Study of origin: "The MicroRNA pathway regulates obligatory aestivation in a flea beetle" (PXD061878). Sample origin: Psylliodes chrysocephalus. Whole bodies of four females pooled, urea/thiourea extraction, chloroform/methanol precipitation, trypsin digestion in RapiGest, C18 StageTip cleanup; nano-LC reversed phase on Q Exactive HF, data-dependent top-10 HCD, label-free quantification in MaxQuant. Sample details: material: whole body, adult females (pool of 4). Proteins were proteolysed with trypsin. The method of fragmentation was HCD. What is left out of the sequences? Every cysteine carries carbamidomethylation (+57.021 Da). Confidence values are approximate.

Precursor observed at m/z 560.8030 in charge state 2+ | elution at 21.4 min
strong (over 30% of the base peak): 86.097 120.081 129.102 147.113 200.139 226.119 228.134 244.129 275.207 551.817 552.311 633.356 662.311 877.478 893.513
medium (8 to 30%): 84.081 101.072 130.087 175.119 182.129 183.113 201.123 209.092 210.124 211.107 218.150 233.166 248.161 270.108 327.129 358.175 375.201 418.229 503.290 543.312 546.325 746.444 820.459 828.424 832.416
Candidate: N[Deamidated]KGPNFTITK
How sure: confident, 99%
Chemical formula: C50H81N13O16
Matched intensity: 38%
Protein match: Troponin T (PSYICH_LOCUS3557, A0A9P0CMD6)
Measured neutral mass: 1119.591 Da
Residues the ladder does not order: P4-I8
Ion assignments: y1 = 147.113 | y2 = 248.161 | y7 = 820.459 | y8 = 877.478 | y9++ = 503.290 | b2 = 244.129 | y1-H2O = 129.102 | y1-NH3 = 130.087 | b2-H2O = 226.119 | Imm-K-NH3 = 84.081 | Imm-L/I = 86.097 | Imm-F = 120.081